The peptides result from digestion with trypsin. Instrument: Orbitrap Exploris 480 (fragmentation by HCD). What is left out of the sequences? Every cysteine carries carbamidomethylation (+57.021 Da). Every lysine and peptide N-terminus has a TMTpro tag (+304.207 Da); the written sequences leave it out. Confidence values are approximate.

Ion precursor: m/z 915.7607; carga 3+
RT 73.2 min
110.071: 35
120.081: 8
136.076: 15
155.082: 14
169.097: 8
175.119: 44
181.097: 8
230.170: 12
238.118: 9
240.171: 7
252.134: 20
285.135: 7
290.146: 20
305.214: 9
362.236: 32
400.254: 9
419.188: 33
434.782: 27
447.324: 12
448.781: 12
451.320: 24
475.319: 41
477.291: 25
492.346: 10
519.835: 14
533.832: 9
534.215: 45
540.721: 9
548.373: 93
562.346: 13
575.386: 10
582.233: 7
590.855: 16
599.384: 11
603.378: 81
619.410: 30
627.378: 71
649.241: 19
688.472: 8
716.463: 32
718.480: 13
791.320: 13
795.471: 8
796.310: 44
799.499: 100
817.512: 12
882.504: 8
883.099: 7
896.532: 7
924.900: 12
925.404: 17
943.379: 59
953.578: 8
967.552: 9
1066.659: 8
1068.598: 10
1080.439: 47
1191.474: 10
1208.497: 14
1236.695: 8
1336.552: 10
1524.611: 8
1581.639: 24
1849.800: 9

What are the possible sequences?
GLQLT(ph)PGIGGMQQHFFDDEDR [99%]

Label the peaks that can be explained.
y1 175.119
y2 290.146
y3 419.188
y4 534.215
y5 649.241
y6 796.310
y7 943.379
y8 1080.439
y8 2+ 540.721
y9 1208.497
y10 1336.552
y12 1524.611
y13 1581.639
y13 2+ 791.320
y16 2+ 924.900
b1 362.236
b2 475.319
b3 603.378
b4 716.463
y9-NH3 1191.474
b5-H3PO4 799.499
b7-H3PO4 953.578
b8-H3PO4 1066.659
a2 447.324
a3 575.386
a4 688.472
p-H3PO4 3+ 883.099
int. PG 155.082
int. HF 285.135
imm(H) 110.071
imm(F) 120.081
tag ion 305.214
y16 2+ isotope 925.404